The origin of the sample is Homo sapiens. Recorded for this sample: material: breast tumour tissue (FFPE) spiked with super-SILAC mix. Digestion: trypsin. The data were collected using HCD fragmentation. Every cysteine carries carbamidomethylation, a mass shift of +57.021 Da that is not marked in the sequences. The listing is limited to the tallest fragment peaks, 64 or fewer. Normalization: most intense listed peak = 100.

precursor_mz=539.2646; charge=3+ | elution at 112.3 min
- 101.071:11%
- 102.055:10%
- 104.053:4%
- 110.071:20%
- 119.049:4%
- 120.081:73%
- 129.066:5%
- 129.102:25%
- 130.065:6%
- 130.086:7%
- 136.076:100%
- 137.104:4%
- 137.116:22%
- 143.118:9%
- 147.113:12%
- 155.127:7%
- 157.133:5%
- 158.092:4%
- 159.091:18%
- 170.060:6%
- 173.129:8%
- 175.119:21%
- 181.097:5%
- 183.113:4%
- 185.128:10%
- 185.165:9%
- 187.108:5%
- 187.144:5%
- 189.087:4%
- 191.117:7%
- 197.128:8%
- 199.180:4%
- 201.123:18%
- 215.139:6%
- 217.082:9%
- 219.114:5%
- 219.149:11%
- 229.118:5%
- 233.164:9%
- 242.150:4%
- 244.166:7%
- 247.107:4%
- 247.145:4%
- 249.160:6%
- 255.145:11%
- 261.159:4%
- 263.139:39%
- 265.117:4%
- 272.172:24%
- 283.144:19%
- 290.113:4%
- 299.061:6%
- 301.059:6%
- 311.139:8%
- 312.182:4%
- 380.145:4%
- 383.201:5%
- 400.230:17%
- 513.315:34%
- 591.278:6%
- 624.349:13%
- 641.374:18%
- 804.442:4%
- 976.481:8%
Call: FYTDLN[Deamidated]GYQIQPR (confidence 99%)
Modified residues: deamidation on N6 | Molecular formula: C74H106N18O23 | Matched intensity: 55% | Protein match: Alpha-mannosidase 2 (MAN2A1, Q16706) | Species: Homo sapiens | Order not fixed by the main ion series: F1-Y2, T3-L5, N6-G7
Fragment ions: imm. Q at 101.071, imm. F at 120.081, imm. Y at 136.076, y(1)-NH3 at 158.092, y(1) at 175.119, internal TD-CO at 189.087, internal DL-CO at 201.123, internal TD at 217.082, internal DL at 229.118, internal QI at 242.150, internal YT-H2O at 247.107, y(2)-NH3 at 255.145, internal YT at 265.117, y(2) at 272.172, a(2) at 283.144, b(2) at 311.139, internal YTD at 380.145, y(3)-NH3 at 383.201, y(3) at 400.230, y(4) at 513.315, y(5)-NH3 at 624.349, y(5) at 641.374, y(6) at 804.442, y(8) at 976.481